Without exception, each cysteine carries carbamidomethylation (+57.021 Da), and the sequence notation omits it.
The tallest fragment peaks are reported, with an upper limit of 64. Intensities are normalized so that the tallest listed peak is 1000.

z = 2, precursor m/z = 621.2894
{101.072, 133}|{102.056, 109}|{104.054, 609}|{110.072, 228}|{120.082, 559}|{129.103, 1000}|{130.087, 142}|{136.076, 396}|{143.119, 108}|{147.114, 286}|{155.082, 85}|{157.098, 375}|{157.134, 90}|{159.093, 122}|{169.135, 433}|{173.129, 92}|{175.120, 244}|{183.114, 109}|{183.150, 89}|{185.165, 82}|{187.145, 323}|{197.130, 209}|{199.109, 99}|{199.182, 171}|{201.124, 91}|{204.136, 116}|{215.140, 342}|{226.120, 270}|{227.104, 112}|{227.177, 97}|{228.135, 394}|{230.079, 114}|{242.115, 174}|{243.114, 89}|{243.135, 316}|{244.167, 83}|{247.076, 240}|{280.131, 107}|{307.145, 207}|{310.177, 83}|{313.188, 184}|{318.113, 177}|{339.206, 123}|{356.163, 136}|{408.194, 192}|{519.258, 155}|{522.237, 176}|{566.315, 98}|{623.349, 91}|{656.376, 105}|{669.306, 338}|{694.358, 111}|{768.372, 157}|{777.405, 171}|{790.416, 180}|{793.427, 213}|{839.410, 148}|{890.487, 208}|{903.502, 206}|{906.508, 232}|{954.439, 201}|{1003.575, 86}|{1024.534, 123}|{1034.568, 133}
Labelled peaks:
mz,ion
147.11,y1
307.15,y2
408.19,y3
522.24,y4
669.31,y5
768.37,y6
839.41,y7
954.44,y8
157.10,b2
130.09,y1-17
129.10,a2
318.11,int MDA
104.05,imm M
120.08,imm F
Candidate: GVMDAVFNTCK
Confidence in the match: firm, 99%
Mods: only the fixed ones; Precursor error: +5.0 ppm; Explained intensity: 35%; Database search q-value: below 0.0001; Neutral mass: 1240.564 Da; Order not fixed by the main ion series: G1-V2

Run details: The biological material was derived from Candida albicans. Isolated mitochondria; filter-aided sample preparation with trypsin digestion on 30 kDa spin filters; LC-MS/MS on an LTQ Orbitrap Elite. Recorded for this sample: material: isolated mitochondria; extract: FASP trypsin digest. The protease here was trypsin. Instrument: LTQ Orbitrap Elite, HCD.